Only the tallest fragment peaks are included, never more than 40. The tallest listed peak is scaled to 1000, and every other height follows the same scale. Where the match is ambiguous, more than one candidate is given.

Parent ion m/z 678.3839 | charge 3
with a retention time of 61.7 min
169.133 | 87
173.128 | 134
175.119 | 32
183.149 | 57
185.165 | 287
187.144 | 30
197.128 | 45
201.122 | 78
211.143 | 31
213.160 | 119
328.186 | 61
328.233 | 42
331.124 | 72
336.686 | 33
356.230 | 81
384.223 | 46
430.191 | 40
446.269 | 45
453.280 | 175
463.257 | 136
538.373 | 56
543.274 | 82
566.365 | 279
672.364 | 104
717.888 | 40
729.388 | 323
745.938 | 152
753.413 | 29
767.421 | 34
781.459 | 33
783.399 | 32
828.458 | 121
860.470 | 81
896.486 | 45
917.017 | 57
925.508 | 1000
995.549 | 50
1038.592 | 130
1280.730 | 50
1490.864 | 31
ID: VLDSGAPIK(+114.04)IPVGPETLGR
Match confidence: 0.99
Intensity explained: 85%; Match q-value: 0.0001; Taxon: Mus musculus; Observed mass: 2032.130 Da; Residues whose order the peaks leave open: V1-L2, S4-G5, P7-I8, P14-E15, T16-G18
What each peak is: 169.13 -> int(PV-CO), 175.12 -> y1, 183.15 -> int(PI-CO), 185.17 -> a2, 197.13 -> int(PV), 211.14 -> int(PI), 213.16 -> b2, 328.19 -> b3, 328.23 -> int(IK(+114.04)-CO), 331.12 -> int(DSGA), 336.69 -> y6²⁺, 356.23 -> int(IK(+114.04)), 446.27 -> y4, 453.28 -> int(PIK(+114.04)), 463.26 -> y9²⁺, 543.27 -> b6, 566.37 -> int(PIK(+114.04)I), 672.36 -> y6, 729.39 -> y7, 745.94 -> y13²⁺, 753.41 -> b8, 781.46 -> y14²⁺, 828.46 -> y8, 925.51 -> y9, 995.55 -> b9, 1038.59 -> y10, 1280.73 -> y11, 1490.86 -> y13

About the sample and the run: Taxonomy: Mus musculus. Cleaved with trypsin. The fragmentation method was HCD, and the measurements were made on Q Exactive.